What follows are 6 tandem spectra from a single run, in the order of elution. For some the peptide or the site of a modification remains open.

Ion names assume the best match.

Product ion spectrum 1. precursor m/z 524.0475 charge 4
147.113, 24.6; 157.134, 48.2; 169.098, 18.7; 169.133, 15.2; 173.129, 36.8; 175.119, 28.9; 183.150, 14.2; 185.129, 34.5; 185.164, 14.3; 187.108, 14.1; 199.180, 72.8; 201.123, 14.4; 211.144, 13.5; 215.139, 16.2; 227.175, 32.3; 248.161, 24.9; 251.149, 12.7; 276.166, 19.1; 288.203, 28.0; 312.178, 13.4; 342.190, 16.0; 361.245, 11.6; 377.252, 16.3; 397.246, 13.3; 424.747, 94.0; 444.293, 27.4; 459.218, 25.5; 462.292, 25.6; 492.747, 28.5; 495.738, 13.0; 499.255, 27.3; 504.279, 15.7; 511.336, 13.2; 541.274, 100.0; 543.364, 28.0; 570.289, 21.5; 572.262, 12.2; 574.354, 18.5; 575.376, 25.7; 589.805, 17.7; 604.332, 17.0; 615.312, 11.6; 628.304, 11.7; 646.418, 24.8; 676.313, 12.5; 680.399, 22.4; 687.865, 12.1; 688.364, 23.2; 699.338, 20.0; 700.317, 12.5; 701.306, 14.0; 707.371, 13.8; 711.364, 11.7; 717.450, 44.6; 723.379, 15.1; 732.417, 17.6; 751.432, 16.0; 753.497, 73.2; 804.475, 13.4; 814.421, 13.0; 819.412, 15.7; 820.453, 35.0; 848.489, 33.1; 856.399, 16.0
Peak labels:
147.113  y1
248.161  y2
361.245  y3
462.292  y4
575.376  y5
646.418  y6
717.450  y7
459.218  b4
856.399  b7
492.747  b8²⁺
541.274  b9²⁺
589.805  b10²⁺
687.865  b12²⁺
723.379  b13²⁺
688.364  b12²⁺ iso1
Ranking:
- KQSDPNWKPPPVAALTLTK at M+2 - almost certain, 99%
Chemical formula: C96H155N25O27
Backbone bonds with an ion: 12 of 18
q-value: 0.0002
From protein: Protein disulfide-isomerase (NEMVEDRAFT_v1g193399, A7STM8)
Order not fixed by the main ion series: K1-D4, P5-W7, P11-V12

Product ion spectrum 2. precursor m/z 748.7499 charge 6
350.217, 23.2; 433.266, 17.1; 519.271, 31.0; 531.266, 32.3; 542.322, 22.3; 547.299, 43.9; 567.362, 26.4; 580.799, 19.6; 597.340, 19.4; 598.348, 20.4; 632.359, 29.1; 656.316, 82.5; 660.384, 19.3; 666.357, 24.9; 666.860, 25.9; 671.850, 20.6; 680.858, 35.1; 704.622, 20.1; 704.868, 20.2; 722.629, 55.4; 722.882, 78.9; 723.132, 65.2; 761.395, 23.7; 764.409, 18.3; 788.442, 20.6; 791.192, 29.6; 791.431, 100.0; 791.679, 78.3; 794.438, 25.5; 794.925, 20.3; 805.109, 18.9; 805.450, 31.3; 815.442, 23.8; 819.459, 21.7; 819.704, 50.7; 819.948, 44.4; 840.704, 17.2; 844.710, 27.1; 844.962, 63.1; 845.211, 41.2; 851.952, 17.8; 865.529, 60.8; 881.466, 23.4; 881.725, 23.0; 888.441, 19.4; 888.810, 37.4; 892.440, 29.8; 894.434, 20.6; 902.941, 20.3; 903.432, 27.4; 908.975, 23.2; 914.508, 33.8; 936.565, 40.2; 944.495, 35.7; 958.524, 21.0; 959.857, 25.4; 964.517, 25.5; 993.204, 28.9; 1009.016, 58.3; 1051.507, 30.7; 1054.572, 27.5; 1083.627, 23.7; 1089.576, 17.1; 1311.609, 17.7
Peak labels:
958.524  y7
1089.576  y8
666.357  y10²⁺
805.109  y20³⁺
888.810  y22³⁺
959.857  y24³⁺
1054.572  y27³⁺
350.217  b3
764.409  y12-H2O²⁺
547.299  b10-NH3²⁺
597.340  b11-H2O²⁺
666.860  y10²⁺ iso1
805.450  y20³⁺ iso1
Ranking:
- LHVKPSISTFTLGQVNVHNPFVRVGVLVDNKMQMRPWLK at M+2 - about even, 50%

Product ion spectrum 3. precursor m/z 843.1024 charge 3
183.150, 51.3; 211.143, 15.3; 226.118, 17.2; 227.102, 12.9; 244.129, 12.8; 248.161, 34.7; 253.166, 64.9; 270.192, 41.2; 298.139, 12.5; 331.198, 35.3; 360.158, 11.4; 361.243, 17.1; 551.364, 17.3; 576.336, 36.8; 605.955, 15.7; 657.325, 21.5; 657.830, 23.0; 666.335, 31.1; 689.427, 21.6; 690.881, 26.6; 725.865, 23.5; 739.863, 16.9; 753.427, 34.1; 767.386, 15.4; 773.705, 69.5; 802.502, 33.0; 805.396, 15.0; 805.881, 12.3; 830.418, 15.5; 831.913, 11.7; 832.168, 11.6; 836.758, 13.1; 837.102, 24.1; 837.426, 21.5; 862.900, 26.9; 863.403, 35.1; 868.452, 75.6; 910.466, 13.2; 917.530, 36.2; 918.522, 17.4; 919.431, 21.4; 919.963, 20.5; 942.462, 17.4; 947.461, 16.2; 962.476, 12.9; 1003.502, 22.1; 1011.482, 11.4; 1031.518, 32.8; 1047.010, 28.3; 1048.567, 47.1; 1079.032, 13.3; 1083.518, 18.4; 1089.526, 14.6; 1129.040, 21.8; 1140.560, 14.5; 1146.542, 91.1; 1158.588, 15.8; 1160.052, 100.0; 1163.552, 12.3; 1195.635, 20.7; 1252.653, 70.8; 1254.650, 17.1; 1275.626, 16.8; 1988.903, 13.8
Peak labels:
248.161  y2
361.243  y3
576.336  y5
689.427  y6
802.502  y7
917.530  y8
1048.567  y9
1195.635  y10
1252.653  y11
690.881  y12²⁺
1129.040  y20²⁺
270.192  b2
551.364  b5
753.427  b7
868.452  b8
1031.518  b9
1146.542  b10
666.335  b12²⁺
739.863  b13²⁺
805.396  b14²⁺
862.900  b15²⁺
919.431  b16²⁺
1083.518  b19²⁺
253.166  b2-NH3
657.325  b12-H2O²⁺
657.830  b12-NH3²⁺
836.758  p-H2O³⁺
837.102  p-NH3³⁺
183.150  PL-CO internal
211.143  PL internal
244.129  N[Deamidated]K internal
360.158  MDL internal
863.403  b15²⁺ iso1
Ranking:
- LRPLASDDYN[Deamidated]KGFMDLLSQLTK at M+1 - highly likely, 90%
Chemical formula: C112H180N28O36S
Backbone bonds with an ion: 15 of 21
From protein: Glucosamine 6-phosphate N-acetyltransferase (NEMVEDRAFT_v1g107874, A7S7U8)
Order not fixed by the main ion series: L1-R2, P3-A5, S6-D7, S18-Q19, T21-K22

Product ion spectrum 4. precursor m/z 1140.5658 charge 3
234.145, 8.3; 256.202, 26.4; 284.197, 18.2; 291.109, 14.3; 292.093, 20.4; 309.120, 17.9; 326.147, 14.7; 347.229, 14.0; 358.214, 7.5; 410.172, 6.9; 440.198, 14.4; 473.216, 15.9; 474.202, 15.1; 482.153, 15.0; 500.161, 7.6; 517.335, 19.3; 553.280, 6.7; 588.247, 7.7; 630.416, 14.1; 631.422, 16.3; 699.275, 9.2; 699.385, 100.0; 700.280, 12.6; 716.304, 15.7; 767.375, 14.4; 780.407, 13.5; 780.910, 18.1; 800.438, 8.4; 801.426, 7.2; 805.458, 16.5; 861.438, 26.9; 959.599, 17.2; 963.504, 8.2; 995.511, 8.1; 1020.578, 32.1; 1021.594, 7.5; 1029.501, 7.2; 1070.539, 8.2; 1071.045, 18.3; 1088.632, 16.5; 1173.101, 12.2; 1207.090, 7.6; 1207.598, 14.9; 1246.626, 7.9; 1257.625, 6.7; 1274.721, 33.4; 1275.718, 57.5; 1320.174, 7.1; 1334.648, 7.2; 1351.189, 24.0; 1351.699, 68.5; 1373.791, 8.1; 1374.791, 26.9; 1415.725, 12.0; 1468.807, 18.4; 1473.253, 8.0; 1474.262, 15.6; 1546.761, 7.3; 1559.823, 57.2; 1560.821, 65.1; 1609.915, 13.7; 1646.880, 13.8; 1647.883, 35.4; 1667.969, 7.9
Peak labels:
1020.578  y9
1609.915  y14
805.458  y14²⁺
1070.539  y19²⁺
1207.090  y21²⁺
1257.625  y22²⁺
284.197  b2
256.202  a2
1071.045  y19²⁺ iso1
1207.598  y21²⁺ iso1
Ranking:
- [Carbamidomethyl]-LLYC[Carbamidomethyl]LWTC[Carbamidomethyl]LGQDDDPFFVVPTKPLPPDR - less likely, 25%

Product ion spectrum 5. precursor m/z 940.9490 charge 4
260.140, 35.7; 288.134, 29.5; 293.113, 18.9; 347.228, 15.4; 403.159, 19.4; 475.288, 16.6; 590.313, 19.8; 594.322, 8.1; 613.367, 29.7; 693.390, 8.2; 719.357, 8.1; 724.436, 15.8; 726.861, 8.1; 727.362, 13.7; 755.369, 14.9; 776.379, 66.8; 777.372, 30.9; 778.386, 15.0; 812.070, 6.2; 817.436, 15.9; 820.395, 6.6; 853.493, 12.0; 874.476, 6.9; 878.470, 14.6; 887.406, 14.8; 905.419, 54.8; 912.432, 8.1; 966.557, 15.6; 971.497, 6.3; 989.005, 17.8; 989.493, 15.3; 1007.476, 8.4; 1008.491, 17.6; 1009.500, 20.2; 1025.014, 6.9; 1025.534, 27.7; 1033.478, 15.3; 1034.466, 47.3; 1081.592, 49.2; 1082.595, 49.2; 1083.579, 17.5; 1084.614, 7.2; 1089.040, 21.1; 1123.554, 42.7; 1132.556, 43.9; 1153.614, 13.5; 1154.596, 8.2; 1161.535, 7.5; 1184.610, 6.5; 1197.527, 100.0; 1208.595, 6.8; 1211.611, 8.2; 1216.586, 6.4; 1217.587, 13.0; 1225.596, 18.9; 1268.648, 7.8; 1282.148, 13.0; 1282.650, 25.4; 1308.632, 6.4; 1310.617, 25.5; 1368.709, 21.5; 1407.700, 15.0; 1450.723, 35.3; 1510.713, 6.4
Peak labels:
347.228  y3
475.288  y4
590.313  y5
719.357  y6
776.379  y7
905.419  y8
1034.466  y9
1197.527  y10
1310.617  y11
1033.478  b8
1161.535  b9
1308.632  b10
1407.700  b11
817.436  b13²⁺
989.005  b16²⁺
1089.040  b18²⁺
1132.556  b19²⁺
755.369  b19³⁺
1225.596  b20²⁺
1282.148  b21²⁺
887.406  y8-H2O
1217.587  y21-H2O²⁺
1123.554  b19-H2O²⁺
1216.586  b20-H2O²⁺
293.113  YE internal
403.159  ESW internal
1282.650  b21²⁺ iso1
Ranking:
- FIEEQDRDKFVLLLDDAESWIYEEGEDQSIK at M+1 - almost certain, 99%
Chemical formula: C168H251N39O59
Backbone bonds with an ion: 17 of 30
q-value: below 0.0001
From protein: Uncharacterized protein (NEMVEDRAFT_v1g233881, A7RFJ9)
Order not fixed by the main ion series: F1-D8, L14-D16, A17-E18, S29-K31

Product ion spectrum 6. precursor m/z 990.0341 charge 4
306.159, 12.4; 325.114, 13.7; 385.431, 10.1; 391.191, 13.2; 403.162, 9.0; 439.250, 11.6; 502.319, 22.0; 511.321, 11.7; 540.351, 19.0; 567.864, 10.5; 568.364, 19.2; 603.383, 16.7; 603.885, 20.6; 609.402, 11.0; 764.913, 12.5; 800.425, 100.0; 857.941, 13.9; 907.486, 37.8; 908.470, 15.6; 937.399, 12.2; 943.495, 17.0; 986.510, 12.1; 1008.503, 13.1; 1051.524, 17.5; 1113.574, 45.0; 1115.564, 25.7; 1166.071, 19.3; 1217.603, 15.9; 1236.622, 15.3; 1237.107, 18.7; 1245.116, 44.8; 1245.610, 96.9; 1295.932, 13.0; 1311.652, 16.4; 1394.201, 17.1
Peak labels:
306.159  y2
800.425  y13²⁺
857.941  y14²⁺
907.486  y15²⁺
986.510  y17²⁺
1115.564  y19²⁺
1166.071  y20²⁺
1245.116  y22²⁺
540.351  b5
511.321  b10²⁺
567.864  b11²⁺
603.383  b12²⁺
502.319  b10-H2O²⁺
568.364  b11²⁺ iso1
603.885  b12²⁺ iso1
1245.610  y22²⁺ iso1
Ranking:
- LANKIPVVSVIAIM[Oxidation]GTTEESAVDPLTDILELRNEMR at M+3 - highly likely, 90%
Chemical formula: C171H293N45O57S2
Backbone bonds with an ion: 12 of 35
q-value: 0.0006
Order not fixed by the main ion series: L1-I5, P6-V10, I13-M14, G15-T16, S20-A21, P24-E34, M35-R36

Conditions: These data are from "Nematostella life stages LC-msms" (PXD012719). In terms of species, the sample is from Nematostella vectensis. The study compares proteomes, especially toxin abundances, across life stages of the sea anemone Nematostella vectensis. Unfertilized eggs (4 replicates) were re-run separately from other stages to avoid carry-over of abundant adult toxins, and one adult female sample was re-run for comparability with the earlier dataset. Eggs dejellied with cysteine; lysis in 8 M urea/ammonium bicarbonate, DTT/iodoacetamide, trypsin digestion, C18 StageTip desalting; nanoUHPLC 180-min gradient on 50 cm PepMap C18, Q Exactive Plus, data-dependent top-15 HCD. Enzyme: trypsin. Fragmentation by HCD.